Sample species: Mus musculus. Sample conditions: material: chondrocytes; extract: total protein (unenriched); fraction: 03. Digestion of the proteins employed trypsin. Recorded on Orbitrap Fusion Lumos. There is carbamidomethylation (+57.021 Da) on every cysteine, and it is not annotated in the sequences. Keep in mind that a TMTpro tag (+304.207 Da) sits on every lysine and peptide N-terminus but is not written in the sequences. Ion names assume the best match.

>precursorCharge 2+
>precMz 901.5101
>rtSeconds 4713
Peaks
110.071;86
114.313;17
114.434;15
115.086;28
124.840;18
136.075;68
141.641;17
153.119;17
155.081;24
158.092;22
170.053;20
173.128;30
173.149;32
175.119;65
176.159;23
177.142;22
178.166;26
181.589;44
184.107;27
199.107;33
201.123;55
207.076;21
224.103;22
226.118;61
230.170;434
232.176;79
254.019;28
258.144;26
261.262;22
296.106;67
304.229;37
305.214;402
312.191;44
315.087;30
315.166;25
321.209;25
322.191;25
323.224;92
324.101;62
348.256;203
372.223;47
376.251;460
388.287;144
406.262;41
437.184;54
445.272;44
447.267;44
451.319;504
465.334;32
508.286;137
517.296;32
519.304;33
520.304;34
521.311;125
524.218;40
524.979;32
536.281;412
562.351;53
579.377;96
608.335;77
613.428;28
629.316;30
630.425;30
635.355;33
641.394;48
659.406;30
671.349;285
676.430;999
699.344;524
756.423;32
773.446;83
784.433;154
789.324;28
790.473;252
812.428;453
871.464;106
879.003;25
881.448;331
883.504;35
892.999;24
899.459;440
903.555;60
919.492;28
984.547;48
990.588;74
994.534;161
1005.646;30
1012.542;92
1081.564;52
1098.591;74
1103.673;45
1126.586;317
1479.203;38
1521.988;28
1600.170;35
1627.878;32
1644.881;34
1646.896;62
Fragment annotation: {"immonium Y": 136.075, "int LS-CO": 173.128, "int LS": 201.123, "int PQ": 226.118, "int CY-CO": 296.106, "cleaved tag": 305.214, "int SIN": 315.166, "int CY": 324.101, "a1": 348.256, "b1": 376.251, "int CYL": 437.184, "y1": 451.319, "a2": 508.286, "int CYLS": 524.218, "b2": 536.281, "y2-NH3": 562.351, "y2": 579.377, "y3-NH3": 659.406, "a3": 671.349, "y3": 676.430, "b3": 699.344, "y4-NH3": 773.446, "a4": 784.433, "y4": 790.473, "b4": 812.428, "a5": 871.464, "b5-H2O": 881.448, "p-NH3++": 892.999, "b5": 899.459, "y5": 903.555, "a6": 984.547, "y6": 990.588, "b6-H2O": 994.534, "b6": 1012.542, "a7": 1098.591, "y7": 1103.673, "b7": 1126.586}
Match: ACYLSINPQK, 99%
Modified residues: only the fixed ones
Molecular formula: C68[13C]14H134N16[15N]4O22S
Theoretical neutral mass: 1801.0053 Da
Error: +0.2 ppm
Share of listed intensity explained: 73%
Cleavages seen: 9 of 9
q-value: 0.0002